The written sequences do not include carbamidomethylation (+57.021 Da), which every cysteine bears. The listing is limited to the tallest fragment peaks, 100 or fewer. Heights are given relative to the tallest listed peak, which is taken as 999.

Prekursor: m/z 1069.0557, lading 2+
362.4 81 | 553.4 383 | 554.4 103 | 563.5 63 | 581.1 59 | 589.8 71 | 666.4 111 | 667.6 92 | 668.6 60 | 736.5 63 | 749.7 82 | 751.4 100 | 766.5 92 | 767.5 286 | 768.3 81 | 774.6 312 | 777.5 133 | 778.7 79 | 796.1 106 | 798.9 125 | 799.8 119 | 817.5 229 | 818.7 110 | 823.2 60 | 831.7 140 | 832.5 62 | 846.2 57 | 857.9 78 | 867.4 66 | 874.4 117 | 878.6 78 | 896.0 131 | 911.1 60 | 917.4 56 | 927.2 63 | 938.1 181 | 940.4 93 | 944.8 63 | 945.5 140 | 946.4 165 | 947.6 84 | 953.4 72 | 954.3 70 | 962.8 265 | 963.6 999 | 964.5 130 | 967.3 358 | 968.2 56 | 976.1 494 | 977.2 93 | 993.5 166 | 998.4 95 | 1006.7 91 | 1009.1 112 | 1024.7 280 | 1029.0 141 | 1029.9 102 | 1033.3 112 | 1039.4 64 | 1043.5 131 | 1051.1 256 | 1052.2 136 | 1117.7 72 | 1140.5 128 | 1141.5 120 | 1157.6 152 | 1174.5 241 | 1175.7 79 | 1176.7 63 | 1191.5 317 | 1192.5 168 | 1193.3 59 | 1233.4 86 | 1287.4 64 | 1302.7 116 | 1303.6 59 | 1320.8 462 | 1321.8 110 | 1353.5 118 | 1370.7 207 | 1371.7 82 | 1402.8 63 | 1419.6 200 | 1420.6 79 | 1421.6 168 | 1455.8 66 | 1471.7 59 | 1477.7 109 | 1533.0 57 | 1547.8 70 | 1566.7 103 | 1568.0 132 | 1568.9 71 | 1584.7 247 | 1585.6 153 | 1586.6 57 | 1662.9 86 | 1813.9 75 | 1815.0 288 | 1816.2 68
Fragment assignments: 553.4: y5 | 666.4: y6 | 767.5: y7 | 963.6: y9 | 1191.5: y11 | 1320.8: y12 | 1419.6: y13 | 1547.8: y14 | 774.6: y14^2 | 1662.9: y15 | 938.1: y17^2 | 817.5: b7 | 946.4: b8 | 1370.7: b12 | 1471.7: b13 | 1584.7: b14 | 1813.9: b16 | 976.1: b17^2 | 1024.7: b18^2 | 945.5: y9-H2O | 1043.5: b9-NH3 | 1157.6: b10-NH3 | 1566.7: b14-H2O | 1174.5: b10 or y11-NH3 | 554.4: y5 M+1 | 768.3: y7 M+1 | 818.7: b7 M+1 | 947.6: b8 M+1 | 964.5: y9 M+1 | 1192.5: y11 M+1 | 1321.8: y12 M+1 | 1371.7: b12 M+1 | 1420.6: y13 M+1 | 1585.6: b14 M+1
Match: VYVIDKVENNPVTINDHPA
Reliability: 0.99
Modified residues: none
Explained intensity: 51%
Cleavages seen: 13 of 18
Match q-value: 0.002
From protein: Glyoxal oxidase (M408DRAFT_73415, A0A0C2WIC0)
Taxon: Serendipita vermifera

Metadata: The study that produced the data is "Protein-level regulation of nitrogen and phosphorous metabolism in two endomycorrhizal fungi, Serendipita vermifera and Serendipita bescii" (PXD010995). Source organism: Serendipita vermifera MAFF 305830. Sample conditions: method: 2D LC-MS/MS, LTQ Orbitrap. For digestion, trypsin was used. Fragment m/z values are accurate only to about 0.5.